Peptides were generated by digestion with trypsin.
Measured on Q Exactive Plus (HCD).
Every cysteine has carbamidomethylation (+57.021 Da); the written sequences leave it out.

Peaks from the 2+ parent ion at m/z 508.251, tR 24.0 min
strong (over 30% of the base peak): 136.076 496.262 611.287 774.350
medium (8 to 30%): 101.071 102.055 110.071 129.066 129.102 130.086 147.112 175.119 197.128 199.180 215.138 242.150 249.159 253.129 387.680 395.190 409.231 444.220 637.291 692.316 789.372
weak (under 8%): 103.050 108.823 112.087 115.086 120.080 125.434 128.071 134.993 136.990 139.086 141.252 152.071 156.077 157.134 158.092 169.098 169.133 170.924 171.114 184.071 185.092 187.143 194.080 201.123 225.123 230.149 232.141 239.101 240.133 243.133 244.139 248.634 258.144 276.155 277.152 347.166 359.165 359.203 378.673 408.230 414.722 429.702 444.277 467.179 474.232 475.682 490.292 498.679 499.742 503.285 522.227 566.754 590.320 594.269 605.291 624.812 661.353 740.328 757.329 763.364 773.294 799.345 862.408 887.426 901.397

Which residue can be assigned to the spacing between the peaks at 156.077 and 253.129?
They sit 97.052 apart, and that matches proline (P) (residue mass 97.053).

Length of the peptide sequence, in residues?
A total of 9 residues.

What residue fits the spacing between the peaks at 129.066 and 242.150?
The gap comes to 113.084. The residue that fits is leucine or isoleucine (L/I), residue mass 113.084.

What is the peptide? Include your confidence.
GAIYDSRPH [confident]

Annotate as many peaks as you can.
a2 101.071 | imm H 110.071 | imm R-NH3 112.087 | b2 129.066 | imm Y 136.076 | y1 156.077 | b3 242.150 | internal SR 244.139 | y4^2+ 248.634 | internal IY-CO 249.159 | y2 253.129 | internal IY 277.152 | internal DSR 359.165 | y6-H2O^2+ 378.673 | y6^2+ 387.680 | y3 409.231 | y7^2+ 444.220 | y4 496.262 | precursor-NH3^2+ 499.742 | internal YDSR 522.227 | y5-NH3 594.269 | y5 611.287 | y6-NH3 757.329 | b7 763.364 | y6 774.350 | y7 887.426